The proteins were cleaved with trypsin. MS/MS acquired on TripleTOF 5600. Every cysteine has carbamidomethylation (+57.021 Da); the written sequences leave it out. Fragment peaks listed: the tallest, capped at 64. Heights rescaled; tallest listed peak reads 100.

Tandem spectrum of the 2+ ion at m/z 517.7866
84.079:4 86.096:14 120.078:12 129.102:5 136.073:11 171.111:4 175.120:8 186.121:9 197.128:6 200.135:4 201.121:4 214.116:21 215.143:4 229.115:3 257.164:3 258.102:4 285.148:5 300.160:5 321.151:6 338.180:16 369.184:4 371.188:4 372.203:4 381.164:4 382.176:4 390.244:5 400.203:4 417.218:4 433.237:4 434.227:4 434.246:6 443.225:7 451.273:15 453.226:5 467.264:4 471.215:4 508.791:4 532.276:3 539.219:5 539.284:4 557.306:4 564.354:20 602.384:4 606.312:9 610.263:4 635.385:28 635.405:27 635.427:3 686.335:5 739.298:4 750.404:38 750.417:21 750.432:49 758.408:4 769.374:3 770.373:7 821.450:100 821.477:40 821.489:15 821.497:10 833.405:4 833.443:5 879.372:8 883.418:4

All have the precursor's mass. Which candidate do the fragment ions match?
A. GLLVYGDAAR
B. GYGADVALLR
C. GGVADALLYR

Choice C (GGVADALLYR). How many b and y ions does each candidate match? 2 for A, 1 for B and 9 for C.

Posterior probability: 0.99
Annotated peaks: imm L/I 86.096; imm Y 136.073; VA internal 171.111; y1 175.120; a3 186.121; b3 214.116; y2-NH3 321.151; y2 338.180; ADAL internal 371.188; b5-H2O 382.176; y3-NH3 434.246; a6 443.225; y3 451.273; b6 471.215; y4 564.354; y5 635.385; y6 750.417; y7 821.450